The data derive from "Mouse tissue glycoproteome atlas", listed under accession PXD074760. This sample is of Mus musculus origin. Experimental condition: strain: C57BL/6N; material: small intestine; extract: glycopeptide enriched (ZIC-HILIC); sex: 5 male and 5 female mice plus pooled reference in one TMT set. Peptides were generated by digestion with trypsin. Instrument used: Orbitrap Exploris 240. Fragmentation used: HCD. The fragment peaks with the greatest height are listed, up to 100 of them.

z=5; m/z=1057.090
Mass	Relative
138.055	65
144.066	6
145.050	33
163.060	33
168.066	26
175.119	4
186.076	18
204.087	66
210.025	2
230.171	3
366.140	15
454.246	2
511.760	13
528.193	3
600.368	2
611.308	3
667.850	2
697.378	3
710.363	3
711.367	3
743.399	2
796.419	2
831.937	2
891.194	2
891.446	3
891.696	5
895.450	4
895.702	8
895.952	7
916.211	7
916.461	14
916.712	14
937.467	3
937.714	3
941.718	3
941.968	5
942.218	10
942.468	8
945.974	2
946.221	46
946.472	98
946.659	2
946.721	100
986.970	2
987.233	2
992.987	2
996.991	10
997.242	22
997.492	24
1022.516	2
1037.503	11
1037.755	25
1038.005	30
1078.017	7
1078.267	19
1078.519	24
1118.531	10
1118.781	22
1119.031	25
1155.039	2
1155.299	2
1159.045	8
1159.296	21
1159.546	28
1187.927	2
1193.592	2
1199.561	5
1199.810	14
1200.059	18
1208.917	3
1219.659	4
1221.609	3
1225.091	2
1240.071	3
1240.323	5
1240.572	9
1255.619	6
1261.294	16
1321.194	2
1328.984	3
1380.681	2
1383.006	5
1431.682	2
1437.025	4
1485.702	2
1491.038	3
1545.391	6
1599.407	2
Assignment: [TMT6plex]-YGVSRDDAQLSGLASALRHPANEC[Carbamidomethyl]APYQFR carrying about 1703 Da of N-glycan of unsettled composition
Match confidence: 0.90
Precursor neutral mass: 5280.414 Da
Annotated peaks: HexNAc fragment oxonium 138.055; HexNAc fragment oxonium 144.066; HexNAc-2H2O oxonium 168.066; y1 175.119; HexNAc-H2O oxonium 186.076; HexNAc oxonium 204.087; intact tag 230.171; HexHexNAc oxonium 366.140; b6(2+) 454.246; b7(2+) 511.760; Hex2HexNAc oxonium 528.193; b9(2+) 611.308; b10(2+) 667.850; b18(3+) 697.378; y5 710.363; b11(2+) 711.367; b13(2+) 796.419; b14(2+) 831.937; y24(3+) 891.446; Y0(4+) 895.450; Y0(4+) iso1 895.702; Y0(4+) iso2 895.952; Y1(4+) 946.221; Y1(4+) iso1 946.472; Y1(4+) iso2 946.721; Y2(4+) 996.991; Y2(4+) iso1 997.242; Y2(4+) iso2 997.492; b7 1022.516; Y3(4+) 1037.503; Y3(4+) iso1 1037.755; Y3(4+) iso2 1038.005; Y4(4+) 1078.017; Y4(4+) iso1 1078.267; Y4(4+) iso2 1078.519; Y5(4+) 1118.531; Y5(4+) iso1 1118.781; Y5(4+) iso2 1119.031; Y0(3+) 1193.592; b9 1221.609; Y1(3+) 1261.294; Y2(3+) 1328.984; Y3(3+) 1383.006; Y4(3+) 1437.025; Y5(3+) 1491.038